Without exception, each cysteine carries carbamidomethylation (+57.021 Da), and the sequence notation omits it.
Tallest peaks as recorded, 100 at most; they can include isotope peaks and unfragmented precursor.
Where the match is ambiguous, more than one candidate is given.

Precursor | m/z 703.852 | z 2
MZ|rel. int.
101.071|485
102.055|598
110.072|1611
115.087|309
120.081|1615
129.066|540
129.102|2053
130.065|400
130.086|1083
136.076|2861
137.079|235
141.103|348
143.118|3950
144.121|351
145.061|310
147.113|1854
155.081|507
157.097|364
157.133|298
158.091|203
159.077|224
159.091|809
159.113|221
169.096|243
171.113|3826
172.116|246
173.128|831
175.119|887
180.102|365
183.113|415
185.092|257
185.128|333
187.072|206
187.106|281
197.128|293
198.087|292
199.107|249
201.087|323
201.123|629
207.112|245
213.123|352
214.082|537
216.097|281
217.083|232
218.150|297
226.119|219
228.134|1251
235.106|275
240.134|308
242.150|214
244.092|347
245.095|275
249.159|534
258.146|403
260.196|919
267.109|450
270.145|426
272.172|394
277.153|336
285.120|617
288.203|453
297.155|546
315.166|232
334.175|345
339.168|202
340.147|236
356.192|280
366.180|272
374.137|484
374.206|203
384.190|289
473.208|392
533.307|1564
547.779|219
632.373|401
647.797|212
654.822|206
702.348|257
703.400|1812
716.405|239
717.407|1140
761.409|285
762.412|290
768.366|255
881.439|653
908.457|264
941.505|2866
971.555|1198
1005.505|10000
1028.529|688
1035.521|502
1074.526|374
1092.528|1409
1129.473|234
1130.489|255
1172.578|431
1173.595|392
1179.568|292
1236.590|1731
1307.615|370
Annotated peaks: 147.11: y1, 260.20: y2, 533.31: y4, 632.37: y5, 761.41: y6, 908.46: y7, 1005.51: y8, 1092.53: y9, 1179.57: y10, 1236.59: y11, 1307.62: y12, 171.11: b2, 228.13: b3, 315.17: b4, 129.10: y1-H2O, 130.09: y1-NH3, 941.51: y8-CH4SO, 1074.53: y9-H2O, 297.16: b4-H2O, 384.19: b5-H2O, 143.12: a2, 101.07: internal AG-CO, 129.07: internal AG, 145.06: internal GS, 157.10: internal SP-CO, 159.11: internal VS-CO, 169.10: internal VS-H2O, 185.09: internal SP, 187.11: internal VS, 198.09: internal AGS-H2O, 216.10: internal AGS, 245.10: internal PM(+15.99), 374.14: internal PM(+15.99)E, 473.21: internal PM(+15.99)EV, 102.06: imm E, 159.09: imm W, 144.12: a2+i, 172.12: b2+i
Rank 1: VAGSSPM(+15.99)EVSWLK
Estimated confidence: secure
Explained intensity: 58%
Backbone bonds with an ion: 11 of 12
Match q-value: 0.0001
Protein's organism: Danio rerio
Neutral mass: 1405.689 Da
Order not shown by the fragments: S10-W11

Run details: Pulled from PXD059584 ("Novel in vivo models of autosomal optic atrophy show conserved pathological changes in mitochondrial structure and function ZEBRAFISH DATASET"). Sample origin: Danio rerio. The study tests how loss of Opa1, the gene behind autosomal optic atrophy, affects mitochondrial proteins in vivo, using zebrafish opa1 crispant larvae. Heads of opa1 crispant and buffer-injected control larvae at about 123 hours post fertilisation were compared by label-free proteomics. Sample conditions: material: larval heads. Enzyme used for proteolysis: trypsin. The instrument was Q Exactive. Where isotope peaks gave a fragment's charge, it was converted to its singly charged m/z.